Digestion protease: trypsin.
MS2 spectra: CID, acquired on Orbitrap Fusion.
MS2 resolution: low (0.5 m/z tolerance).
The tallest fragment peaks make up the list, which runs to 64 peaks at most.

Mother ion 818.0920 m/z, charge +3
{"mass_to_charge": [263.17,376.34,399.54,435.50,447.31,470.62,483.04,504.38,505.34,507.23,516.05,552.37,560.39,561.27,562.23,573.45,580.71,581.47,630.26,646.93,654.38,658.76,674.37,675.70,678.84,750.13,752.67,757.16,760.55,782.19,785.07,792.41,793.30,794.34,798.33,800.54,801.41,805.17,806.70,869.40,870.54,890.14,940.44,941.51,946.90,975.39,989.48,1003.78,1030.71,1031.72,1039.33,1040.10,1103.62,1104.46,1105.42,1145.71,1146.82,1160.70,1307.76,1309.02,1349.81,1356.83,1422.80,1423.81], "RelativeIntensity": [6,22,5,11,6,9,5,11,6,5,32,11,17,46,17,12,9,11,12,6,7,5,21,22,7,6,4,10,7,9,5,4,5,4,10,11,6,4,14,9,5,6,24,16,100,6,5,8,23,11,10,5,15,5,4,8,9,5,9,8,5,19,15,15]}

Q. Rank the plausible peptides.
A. [+229.1629]-DLGDPAAAYGFDPMQLGGAK[+229.1629]
Confidence: near certain, 99%

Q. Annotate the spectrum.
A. 376.34 is y1 | 435.50 is b7 2+ | 447.31 is y2 | 504.38 is y3 | 516.05 is y8 2+ | 561.27 is y4 | 562.23 is y4 M+1 | 573.45 is y9 2+ | 580.71 is b10 2+ | 630.26 is b4 | 646.93 is y10 2+ | 654.38 is b11 2+ | 674.37 is y5 | 675.70 is y11 2+ | 757.16 is y12 2+ | 760.55 is b13 2+ | 792.41 is y13 2+ | 798.33 is b6 | 869.40 is b7 | 870.54 is b7 M+1 | 890.14 is b15 2+ | 940.44 is b8 | 941.51 is b8 M+1 | 946.90 is b16 2+ | 1003.78 is b18 2+ | 1030.71 is y8 | 1031.72 is y8 M+1 | 1039.33 is b19 2+ | 1103.62 is b9 | 1104.46 is b9 M+1 | 1145.71 is y9 | 1160.70 is b10 | 1307.76 is b11 | 1349.81 is y11 | 1422.80 is b12 | 1423.81 is b12 M+1

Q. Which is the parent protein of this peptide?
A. VWFA domain-containing protein (PAPYR_2554, A0ABQ8URM3), residues 861 to 880.

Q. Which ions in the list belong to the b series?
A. b4, b6, b7, b8, b9, b10, b11, b12, b13, b15, b16, b18 and b19.

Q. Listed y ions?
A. y1, y2, y3, y4, y5, y8, y9, y10, y11, y12 and y13.